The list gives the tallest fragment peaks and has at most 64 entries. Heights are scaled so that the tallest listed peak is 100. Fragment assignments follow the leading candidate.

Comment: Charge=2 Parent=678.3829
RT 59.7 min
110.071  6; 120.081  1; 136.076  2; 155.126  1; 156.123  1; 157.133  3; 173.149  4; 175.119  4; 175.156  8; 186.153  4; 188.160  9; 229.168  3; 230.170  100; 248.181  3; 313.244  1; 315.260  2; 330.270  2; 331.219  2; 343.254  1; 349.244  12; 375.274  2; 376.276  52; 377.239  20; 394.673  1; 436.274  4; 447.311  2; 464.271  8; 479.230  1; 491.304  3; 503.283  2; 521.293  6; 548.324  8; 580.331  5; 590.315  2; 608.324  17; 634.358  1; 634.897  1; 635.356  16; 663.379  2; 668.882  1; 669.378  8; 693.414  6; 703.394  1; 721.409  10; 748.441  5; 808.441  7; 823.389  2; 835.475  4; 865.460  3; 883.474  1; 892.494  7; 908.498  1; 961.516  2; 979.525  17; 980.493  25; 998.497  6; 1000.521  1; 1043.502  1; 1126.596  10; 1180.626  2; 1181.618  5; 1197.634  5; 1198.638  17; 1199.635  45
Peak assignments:
y1+ +K[+229.1629]: 376.276
y2+ +N[+0.9840]: 491.304
y3+ +G: 548.324
y4+ +S: 635.356
y5+ +I: 748.441
y6+ +S: 835.475
y7+ +G: 892.494
y8+ +S: 979.525
b1+ +[+229.1629]-F: 377.239
b2+ +S: 464.271
b3+ +G: 521.293
b4+ +S: 608.324
b5+ +I: 721.409
b6+ +S: 808.441
b7+ +G: 865.460
b8+ +N[+0.9840]: 980.493
y8-H2O+: 961.516
b3-H2O+: 503.283
b4-H2O+: 590.315
b5-H2O+: 703.394
a1+: 349.244
a2+: 436.274
a4+: 580.331
a5+: 693.414
parent-H2O++: 669.378
immonium F: 120.081
cleaved tag: 230.170
Candidates: {"[+229.1629]-FSGSISGN[+0.9840]K[+229.1629]": "99%"}
PTMs: a TMT 6/10/11-plex tag on the N-terminus, deamidation on N8 and a TMT 6/10/11-plex tag on K9
Molecular formula: C54[13C]8H100N12[15N]2O19
Calculated monoisotopic mass: 1354.7498 Da
Explained intensity: 68%
Bonds covered: 8 of 8
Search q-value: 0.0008
Stretches of unproven order: none

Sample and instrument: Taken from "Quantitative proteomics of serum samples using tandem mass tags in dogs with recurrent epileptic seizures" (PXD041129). Sampled organism(s): Canis lupus. Sample conditions: material: serum. Digestion was done with trypsin. These spectra were measured on Q Exactive.